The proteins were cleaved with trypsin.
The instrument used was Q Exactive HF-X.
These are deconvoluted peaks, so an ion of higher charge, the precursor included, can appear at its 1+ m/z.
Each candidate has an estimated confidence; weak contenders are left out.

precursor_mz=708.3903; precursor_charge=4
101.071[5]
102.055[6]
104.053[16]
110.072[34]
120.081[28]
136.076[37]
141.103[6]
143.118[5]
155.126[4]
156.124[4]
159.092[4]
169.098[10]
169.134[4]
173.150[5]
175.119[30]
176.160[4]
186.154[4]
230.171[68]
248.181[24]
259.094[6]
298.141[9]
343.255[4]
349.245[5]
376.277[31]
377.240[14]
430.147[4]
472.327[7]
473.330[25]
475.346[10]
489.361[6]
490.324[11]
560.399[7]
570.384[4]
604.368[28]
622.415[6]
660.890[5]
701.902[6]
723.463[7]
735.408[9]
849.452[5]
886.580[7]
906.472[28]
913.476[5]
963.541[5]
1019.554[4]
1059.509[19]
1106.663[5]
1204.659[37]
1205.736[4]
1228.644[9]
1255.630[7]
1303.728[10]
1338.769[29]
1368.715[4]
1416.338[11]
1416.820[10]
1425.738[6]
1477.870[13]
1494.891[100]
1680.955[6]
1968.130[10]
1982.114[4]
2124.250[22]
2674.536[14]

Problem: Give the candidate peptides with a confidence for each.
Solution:
* [TMT6plex]-FINMNGLMADPMK[TMT6plex]VYK[TMT6plex]DR | 99%

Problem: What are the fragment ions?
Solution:
1494.891: y8
230.171: intact tag
136.076: imm Y
175.119: y1
604.368: b3
906.472: b6
120.081: imm F
104.053: imm M
377.240: b1
1477.870: y8-NH3
490.324: b2
735.408: b4
1680.955: y10
349.245: a1
849.452: b5
1982.114: y13
1019.554: b7